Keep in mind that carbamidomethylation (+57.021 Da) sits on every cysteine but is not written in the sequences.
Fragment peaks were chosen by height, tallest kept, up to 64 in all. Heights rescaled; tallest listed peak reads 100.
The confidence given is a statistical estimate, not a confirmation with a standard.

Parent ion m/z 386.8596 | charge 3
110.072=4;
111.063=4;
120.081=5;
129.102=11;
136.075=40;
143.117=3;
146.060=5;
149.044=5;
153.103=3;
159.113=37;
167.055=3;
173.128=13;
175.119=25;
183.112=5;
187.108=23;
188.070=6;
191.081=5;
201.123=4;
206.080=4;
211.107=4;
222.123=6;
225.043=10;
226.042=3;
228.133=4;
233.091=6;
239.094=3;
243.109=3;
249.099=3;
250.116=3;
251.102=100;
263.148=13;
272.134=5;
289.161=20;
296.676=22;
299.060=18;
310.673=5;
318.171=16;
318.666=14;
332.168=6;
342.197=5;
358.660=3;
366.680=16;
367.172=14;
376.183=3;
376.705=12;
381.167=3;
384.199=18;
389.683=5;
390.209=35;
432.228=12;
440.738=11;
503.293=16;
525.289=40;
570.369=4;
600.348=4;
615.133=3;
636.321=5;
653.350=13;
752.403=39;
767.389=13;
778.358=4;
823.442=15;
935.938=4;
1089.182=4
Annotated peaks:
m/z 110.072: imm(H)
m/z 136.075: imm(Y)
m/z 175.119: y1
m/z 228.133: int LN
m/z 243.109: int NQ
m/z 251.102: a2
m/z 263.148: y4^2
m/z 272.134: y2-17
m/z 289.161: y2
m/z 318.666: y5-17^2
m/z 384.199: y6^2
m/z 432.228: y7-17^2
m/z 440.738: y7^2
m/z 525.289: y4
m/z 636.321: y5-17
m/z 653.350: y5
m/z 767.389: y6
Potential peptides:
- N[Deamidated]YLNQHVNR (very strong, 99%)
Formula: C49H75N17O16 | Matched intensity: 44% | Backbone bonds with an ion: 6 of 8 | Neutral mass: 1157.557 Da | Order not shown by the fragments: N1-Y2, H6-V7

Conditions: The sample was taken from Homo sapiens. MS/MS fragmentation: HCD.